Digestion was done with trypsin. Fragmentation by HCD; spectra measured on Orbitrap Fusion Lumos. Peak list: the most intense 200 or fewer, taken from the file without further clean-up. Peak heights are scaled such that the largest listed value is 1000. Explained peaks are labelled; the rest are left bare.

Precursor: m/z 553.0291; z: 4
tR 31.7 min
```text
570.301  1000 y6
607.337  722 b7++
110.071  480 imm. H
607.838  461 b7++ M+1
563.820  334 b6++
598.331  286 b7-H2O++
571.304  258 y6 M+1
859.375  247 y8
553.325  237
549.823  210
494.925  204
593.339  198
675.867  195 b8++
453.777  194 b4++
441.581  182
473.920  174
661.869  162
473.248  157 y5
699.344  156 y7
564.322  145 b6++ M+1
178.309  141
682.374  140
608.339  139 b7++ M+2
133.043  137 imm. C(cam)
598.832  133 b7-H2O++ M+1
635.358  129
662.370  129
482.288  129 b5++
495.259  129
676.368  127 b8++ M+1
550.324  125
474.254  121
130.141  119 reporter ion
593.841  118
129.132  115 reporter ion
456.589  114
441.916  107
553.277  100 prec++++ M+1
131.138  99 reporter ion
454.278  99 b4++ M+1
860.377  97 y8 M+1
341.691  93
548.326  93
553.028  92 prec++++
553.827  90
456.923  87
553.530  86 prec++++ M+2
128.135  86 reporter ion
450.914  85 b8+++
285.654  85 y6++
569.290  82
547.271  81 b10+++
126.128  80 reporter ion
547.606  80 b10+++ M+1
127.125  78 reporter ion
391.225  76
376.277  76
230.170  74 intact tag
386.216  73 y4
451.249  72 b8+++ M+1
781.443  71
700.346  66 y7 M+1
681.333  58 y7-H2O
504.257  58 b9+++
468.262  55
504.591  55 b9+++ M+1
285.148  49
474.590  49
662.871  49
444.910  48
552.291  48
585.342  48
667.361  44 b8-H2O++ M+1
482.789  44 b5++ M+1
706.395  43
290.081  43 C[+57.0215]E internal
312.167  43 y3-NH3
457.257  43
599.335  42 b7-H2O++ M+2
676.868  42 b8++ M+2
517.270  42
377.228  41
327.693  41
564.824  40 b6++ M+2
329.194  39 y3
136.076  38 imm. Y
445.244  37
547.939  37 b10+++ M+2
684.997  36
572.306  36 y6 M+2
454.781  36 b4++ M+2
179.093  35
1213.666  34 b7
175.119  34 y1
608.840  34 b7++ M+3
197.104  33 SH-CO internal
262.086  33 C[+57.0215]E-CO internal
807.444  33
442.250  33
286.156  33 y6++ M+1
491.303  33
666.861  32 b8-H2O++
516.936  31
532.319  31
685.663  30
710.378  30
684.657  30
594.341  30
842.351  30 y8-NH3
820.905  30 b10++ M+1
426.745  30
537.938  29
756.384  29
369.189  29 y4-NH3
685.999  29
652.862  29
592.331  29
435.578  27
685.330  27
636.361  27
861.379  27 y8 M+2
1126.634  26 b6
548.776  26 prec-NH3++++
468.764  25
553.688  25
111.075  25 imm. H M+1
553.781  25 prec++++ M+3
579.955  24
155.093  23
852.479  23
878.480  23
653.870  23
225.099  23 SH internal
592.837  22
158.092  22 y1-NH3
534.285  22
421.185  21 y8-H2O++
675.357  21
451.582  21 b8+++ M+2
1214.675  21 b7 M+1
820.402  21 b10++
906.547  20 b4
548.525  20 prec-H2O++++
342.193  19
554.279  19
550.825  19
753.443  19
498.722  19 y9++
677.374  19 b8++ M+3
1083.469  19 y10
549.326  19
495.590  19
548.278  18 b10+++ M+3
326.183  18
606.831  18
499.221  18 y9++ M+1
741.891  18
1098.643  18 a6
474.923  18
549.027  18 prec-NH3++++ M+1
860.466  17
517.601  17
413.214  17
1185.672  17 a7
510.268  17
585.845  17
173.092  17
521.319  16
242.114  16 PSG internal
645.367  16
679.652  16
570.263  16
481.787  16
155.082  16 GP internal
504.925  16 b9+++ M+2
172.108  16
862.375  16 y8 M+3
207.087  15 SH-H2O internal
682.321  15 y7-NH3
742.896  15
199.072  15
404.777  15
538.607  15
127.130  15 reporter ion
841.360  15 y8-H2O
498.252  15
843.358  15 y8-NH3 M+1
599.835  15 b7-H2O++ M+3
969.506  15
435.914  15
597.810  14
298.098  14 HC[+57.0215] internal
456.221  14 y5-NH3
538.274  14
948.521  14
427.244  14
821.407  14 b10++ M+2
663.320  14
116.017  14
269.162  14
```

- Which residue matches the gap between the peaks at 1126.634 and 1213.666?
  A difference of 87.032 is observed; it matches serine (S), residue mass 87.032.

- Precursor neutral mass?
  The value is 2208.087 Da, the product of (m/z − 1.00728) and 4.

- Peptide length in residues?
  Residues: 16.

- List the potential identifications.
  * [+229.1629]-FK[+229.1629]GDGYSHC[+57.0215]EPSGPGR, probability 0.99

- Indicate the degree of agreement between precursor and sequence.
  Computed m/z 553.0270, giving +3.8 ppm error.